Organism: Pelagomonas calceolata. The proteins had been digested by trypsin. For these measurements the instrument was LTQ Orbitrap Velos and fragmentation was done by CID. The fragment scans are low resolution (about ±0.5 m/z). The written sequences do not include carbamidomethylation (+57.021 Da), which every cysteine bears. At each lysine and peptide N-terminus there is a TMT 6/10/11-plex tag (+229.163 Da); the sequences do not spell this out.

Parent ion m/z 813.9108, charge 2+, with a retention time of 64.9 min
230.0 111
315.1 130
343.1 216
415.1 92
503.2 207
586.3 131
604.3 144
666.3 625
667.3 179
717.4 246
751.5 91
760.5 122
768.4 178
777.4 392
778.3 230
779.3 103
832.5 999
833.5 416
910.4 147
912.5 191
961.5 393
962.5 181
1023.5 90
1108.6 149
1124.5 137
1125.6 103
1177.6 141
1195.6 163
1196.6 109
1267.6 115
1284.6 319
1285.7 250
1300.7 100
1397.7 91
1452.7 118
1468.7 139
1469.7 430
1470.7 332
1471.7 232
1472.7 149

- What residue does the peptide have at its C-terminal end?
  Arginine [R].

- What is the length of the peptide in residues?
  11 amino acid residues.

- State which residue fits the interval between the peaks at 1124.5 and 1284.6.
  The gap amounts to 160.1; the matching residue is cysteine (C) with carbamidomethylation at residue mass 160.0.

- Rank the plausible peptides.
  ICTLDEFSWAR, probability 99%

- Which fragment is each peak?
  a1 (315.1), b1 (343.1), y3-NH3 (415.1), b2 (503.2), b3-H2O (586.3), b3 (604.3), y5 (666.3), y5 13C (667.3), b4 (717.4), y6-H2O (777.4), b5 (832.5), b5 13C (833.5), y7 (910.4), b6 (961.5), b6 13C (962.5), y8 (1023.5), b7 (1108.6), y9 (1124.5), y9 13C (1125.6), b8-H2O (1177.6), b8 (1195.6), b8 13C (1196.6), y10-NH3 (1267.6), y10 (1284.6), y10 13C (1285.7), b10 (1452.7)

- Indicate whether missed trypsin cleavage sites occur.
  The peptide contains none.